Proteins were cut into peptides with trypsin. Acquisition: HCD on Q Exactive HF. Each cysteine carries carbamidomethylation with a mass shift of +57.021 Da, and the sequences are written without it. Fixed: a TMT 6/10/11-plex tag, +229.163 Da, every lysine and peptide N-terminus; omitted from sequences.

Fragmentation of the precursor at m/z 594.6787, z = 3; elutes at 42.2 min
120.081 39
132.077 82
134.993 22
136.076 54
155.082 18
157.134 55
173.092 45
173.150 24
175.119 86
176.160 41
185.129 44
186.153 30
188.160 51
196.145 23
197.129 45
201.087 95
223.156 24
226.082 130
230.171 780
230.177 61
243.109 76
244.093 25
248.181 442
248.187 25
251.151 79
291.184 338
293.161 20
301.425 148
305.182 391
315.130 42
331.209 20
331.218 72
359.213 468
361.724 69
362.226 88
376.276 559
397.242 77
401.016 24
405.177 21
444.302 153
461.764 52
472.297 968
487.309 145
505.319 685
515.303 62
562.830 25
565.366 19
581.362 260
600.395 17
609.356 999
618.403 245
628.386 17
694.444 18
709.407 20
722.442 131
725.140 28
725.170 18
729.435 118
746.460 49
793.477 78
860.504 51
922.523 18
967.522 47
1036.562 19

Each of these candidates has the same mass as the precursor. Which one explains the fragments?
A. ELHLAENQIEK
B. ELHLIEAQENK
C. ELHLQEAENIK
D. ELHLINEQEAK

Chosen: A (ELHLAENQIEK).

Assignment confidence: firm
Matched peaks: 609.356 (b3); 472.297 (b2); 230.171 (whole tag); 505.319 (y2); 376.276 (y1); 359.213 (b1); 305.182 (b3^2); 581.362 (a3); 618.403 (y3); 444.302 (a2); 487.309 (y2-H2O); 722.442 (b4); 226.082 (int(EN-H2O)); 729.435 (y4-NH3); 201.087 (int(AE)); 251.151 (int(LH)); 793.477 (b5); 397.242 (b5^2); 243.109 (int(NQ)); 331.218 (a1); 361.724 (b4^2); 157.134 (int(LA-CO)); 461.764 (b6^2); 860.504 (y5); 746.460 (y4); 173.092 (int(AE-CO)); 185.129 (int(LA)); 315.130 (int(AEN)); 244.093 (int(EN)); 223.156 (int(LH-CO)); 1036.562 (b7); 922.523 (b6); 694.444 (a4); 600.395 (y3-H2O)